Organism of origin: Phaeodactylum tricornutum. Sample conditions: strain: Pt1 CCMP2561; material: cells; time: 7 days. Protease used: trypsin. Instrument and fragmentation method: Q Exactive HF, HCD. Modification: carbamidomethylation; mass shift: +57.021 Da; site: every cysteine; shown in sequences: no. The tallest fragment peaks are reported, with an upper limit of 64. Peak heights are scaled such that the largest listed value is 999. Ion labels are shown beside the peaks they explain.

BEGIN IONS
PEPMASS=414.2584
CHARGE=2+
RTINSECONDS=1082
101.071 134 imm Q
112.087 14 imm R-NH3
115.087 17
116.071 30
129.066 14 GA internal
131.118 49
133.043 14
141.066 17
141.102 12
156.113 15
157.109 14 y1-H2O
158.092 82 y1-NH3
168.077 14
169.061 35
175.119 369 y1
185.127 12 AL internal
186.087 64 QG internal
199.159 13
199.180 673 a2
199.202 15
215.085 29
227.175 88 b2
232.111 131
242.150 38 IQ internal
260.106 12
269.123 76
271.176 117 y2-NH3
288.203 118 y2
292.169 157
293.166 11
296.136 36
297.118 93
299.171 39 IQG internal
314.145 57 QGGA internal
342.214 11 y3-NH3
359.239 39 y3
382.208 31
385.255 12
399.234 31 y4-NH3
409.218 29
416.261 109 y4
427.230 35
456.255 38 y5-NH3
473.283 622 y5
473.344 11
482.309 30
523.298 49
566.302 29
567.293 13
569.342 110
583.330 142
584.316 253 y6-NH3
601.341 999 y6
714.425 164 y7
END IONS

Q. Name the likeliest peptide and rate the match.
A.
  IIQGGALR (0.99)

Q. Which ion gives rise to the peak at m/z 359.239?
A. m/z: 359.239 | Ion: y3 | Description: the last 3 residues (ALR), charge 1+